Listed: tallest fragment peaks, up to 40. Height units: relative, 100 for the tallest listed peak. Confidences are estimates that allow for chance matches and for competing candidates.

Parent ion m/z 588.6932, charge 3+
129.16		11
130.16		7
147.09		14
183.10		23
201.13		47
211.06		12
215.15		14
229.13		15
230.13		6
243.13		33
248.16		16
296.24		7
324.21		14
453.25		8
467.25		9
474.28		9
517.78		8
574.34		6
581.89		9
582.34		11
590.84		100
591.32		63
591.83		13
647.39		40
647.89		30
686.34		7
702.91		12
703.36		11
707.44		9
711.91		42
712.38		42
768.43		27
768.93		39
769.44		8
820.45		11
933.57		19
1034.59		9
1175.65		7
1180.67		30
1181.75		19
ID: EVIELPLKRPDLLTK
Conf.: very high, 99%
Modified residues: none; Molecular formula: C81H142N20O23; Monoisotopic mass: 1763.0557 Da; Precursor neutral mass: 1763.058 Da; Stretches of unproven order: E1-V2, P6-R9
Labelled peaks: y1-H2O (129.16); y1 (147.09); a2 (201.13); b2-H2O (211.06); b2 (229.13); y2 (248.16); b3-H2O or y8+++ (324.21); y4 (474.28); y10-H2O++ (581.89); y10++ (590.84); y11++ (647.39); y6 (686.34); b12++ or y12-H2O++ (702.91); y12++ (711.91); y13++ (768.93); b10 (1175.65); y10 (1180.67); y10 iso1 (1181.75)

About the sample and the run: Source organism: Trichodesmium erythraeum IMS101. The sample: strain: IMS101. Digestion was done with trypsin. Spectra were acquired on Orbitrap Fusion. Fragments were measured at unit resolution, so match them within 0.5 m/z.